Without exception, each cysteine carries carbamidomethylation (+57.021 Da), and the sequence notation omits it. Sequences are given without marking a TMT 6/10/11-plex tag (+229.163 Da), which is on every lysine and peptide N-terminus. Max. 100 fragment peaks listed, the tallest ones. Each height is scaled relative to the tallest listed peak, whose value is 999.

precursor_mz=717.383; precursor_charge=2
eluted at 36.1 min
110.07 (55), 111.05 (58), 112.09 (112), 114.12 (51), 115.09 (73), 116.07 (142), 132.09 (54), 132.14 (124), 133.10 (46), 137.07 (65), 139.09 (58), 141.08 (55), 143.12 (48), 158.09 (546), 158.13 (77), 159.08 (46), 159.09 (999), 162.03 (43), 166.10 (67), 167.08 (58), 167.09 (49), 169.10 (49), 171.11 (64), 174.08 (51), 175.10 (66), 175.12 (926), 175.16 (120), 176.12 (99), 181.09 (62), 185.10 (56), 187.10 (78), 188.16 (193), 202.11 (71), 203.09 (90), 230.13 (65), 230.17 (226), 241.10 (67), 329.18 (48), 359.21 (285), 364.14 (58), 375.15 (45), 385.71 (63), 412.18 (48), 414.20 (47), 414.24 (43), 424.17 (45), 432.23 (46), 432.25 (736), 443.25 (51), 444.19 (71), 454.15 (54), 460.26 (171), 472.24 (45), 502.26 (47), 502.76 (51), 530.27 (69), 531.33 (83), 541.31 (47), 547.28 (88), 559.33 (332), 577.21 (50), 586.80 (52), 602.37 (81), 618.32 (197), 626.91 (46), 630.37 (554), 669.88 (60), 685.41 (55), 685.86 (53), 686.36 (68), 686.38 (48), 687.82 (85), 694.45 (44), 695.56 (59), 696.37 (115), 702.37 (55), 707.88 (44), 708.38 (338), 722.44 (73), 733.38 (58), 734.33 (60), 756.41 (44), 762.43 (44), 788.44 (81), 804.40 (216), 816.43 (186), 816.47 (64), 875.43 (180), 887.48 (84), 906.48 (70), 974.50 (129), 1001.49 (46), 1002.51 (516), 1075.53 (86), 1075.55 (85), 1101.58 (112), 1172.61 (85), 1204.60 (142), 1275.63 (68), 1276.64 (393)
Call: ETVAWADVASR (confidence 0.99)
Modified residues: only the fixed ones; Explained intensity: 62%; Cleavages seen: 10 of 10; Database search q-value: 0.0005; From protein: Proline--tRNA ligase (HaLaN_10910, A0A699Z7G8); Protein positions: 450-460; Observed mass: 1432.751 Da
Fragment annotation:
mz,ion
175.12,y1
432.25,y4
547.28,y5
618.32,y6
804.40,y7
875.43,y8
974.50,y9
1075.55,y10
359.21,b1
460.26,b2
559.33,b3
630.37,b4
816.43,b5
887.48,b6
1002.51,b7
1101.58,b8
1172.61,b9
158.09,y1-NH3
414.24,y4-H2O
541.31,b3-H2O
531.33,a3
602.37,a4
788.44,a5
708.38,prec-H2O++
143.12,internal-VA-CO
159.08,internal-AS
171.11,internal-VA
444.19,internal-AWAD
112.09,immonium R-NH3
159.09,immonium W
230.17,intact tag
176.12,y1 isotope

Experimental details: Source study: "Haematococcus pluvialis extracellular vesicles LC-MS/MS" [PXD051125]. Sample conditions: organism: Haematococcus pluvialis; material: extracellular vesicles from culture medium; treatment: high light (350 µmol/m2/s) and sodium acetate (45 mM) stress; extract: exosome protein extraction kit, tryptic peptides; method: TMT labelling, HPLC fractionation, LC-MS/MS. Enzyme: trypsin.